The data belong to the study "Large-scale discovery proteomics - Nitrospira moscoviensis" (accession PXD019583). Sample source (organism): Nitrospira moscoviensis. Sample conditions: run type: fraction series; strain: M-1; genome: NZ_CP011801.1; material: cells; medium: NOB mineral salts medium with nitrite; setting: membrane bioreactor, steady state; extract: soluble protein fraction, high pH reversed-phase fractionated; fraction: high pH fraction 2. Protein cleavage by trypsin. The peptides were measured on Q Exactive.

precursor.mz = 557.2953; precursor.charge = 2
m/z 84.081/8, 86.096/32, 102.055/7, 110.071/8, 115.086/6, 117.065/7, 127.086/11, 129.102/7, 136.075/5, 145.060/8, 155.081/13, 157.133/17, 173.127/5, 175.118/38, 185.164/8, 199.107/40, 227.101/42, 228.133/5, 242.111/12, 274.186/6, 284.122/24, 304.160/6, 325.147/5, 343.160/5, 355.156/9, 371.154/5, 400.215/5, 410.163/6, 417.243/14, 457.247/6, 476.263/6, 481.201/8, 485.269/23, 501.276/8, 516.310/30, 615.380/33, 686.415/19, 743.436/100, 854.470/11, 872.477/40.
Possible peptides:
1) SGPEGAVVLER 99%
Modified residues: none; Chemical formula: C47H80N14O17; Calculated mass: 1112.5826 Da; Share of listed intensity explained: 86%; From protein: Uncharacterized protein (NITMOv2_1264, A0A0K2GAR3); Location: 46-56; Protein's organism: Nitrospira moscoviensis; Measured neutral mass: 1112.576 Da; Residues whose order the peaks leave open: S1-G2
Ions assigned: L/I immonium (86.10); E immonium (102.06); a2+ (117.07); internal GP-CO (127.09); b2+ (145.06); internal GP (155.08); y1+ (175.12); internal PE-CO (199.11); internal PE (227.10); internal GAV (228.13); b3+ (242.11); internal GPE (284.12); y2+ (304.16); a4+ (343.16); internal PEGA (355.16); b4+ (371.15); y3-NH3+ (400.22); b5-H2O+ (410.16); y3+ (417.24); y9-H2O++ (476.26); b6-H2O+ (481.20); y9++ (485.27); y4+ (516.31); y5+ (615.38); y6+ (686.42); y7+ (743.44); y8-H2O+ (854.47); y8+ (872.48)